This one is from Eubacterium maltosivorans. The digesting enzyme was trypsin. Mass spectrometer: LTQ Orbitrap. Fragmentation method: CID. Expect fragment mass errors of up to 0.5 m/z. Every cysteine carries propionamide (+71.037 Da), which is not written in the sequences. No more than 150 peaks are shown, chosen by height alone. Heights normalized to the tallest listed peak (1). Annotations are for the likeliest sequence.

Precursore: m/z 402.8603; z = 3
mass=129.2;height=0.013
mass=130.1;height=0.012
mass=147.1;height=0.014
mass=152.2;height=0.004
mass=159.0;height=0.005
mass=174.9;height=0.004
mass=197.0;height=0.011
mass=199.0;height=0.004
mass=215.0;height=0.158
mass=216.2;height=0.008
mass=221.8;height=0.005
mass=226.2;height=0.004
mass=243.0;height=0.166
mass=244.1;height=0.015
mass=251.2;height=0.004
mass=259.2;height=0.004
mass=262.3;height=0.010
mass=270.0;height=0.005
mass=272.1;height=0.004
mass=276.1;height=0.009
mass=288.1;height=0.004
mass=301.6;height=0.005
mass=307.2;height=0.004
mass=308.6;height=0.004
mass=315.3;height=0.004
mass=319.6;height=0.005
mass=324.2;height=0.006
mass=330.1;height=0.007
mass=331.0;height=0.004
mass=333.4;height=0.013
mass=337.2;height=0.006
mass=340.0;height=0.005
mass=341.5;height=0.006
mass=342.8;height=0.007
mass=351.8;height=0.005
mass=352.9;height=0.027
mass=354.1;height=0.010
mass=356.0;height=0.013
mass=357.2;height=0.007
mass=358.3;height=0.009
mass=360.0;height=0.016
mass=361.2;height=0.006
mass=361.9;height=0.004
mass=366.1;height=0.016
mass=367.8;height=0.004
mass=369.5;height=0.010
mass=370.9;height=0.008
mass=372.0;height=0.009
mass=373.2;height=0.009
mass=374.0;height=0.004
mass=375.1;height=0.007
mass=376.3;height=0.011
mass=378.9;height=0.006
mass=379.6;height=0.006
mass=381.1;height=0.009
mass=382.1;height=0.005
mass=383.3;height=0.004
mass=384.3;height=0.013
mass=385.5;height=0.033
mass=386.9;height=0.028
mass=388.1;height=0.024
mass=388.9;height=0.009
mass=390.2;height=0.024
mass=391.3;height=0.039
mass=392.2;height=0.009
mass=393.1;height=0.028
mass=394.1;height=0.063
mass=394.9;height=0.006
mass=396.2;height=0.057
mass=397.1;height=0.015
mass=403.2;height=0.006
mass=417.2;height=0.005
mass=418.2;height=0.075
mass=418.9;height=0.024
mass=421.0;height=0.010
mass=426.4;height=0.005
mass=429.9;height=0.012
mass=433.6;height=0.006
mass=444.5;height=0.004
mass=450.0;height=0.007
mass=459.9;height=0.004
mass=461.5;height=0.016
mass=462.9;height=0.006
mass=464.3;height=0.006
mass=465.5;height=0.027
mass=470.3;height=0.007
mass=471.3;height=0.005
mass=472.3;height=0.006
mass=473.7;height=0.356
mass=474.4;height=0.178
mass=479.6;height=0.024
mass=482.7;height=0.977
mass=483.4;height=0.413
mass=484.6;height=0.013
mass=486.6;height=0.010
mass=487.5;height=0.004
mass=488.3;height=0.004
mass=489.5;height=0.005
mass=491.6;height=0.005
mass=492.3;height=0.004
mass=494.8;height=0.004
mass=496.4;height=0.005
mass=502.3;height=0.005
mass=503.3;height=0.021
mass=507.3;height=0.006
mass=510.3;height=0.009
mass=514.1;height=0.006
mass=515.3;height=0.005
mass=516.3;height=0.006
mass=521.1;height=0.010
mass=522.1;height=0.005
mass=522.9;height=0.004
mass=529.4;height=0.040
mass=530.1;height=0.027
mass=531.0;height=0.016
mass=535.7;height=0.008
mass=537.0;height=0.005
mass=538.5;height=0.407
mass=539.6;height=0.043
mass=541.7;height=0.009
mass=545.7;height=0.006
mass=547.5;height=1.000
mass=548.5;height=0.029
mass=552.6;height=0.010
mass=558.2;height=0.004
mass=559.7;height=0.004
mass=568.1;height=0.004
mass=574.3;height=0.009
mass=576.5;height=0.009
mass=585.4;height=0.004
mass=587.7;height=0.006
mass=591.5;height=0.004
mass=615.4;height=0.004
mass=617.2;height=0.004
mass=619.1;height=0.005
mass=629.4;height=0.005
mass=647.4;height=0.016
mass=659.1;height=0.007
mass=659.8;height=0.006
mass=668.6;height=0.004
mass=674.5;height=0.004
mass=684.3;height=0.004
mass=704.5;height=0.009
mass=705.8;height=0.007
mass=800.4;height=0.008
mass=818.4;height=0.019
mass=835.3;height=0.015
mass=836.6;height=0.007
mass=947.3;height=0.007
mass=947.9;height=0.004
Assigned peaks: 352.9 = y6 2+ | 418.2 = y7 2+ +M | 482.7 = y8 2+ +E | 547.5 = y9 2+ +E | 243.0 = b2 +IE | 503.3 = b4 +EM | 473.7 = y8-H2O 2+ | 538.5 = y9-H2O 2+ | 215.0 = a2
Candidate peptides:
1. IEEMNEKGEK: 99%
Modified residues: none
Formula: C49H83N13O20S
Theoretical neutral mass: 1205.5598 Da
Share of listed intensity explained: 62%
Cleavages seen: 4 of 9
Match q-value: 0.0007
Protein: Small ribosomal subunit protein uS19 (rpsS, A0A4P9CAB9)
Protein positions: 19-28
Species: Eubacterium maltosivorans
Measured neutral mass: 1205.559 Da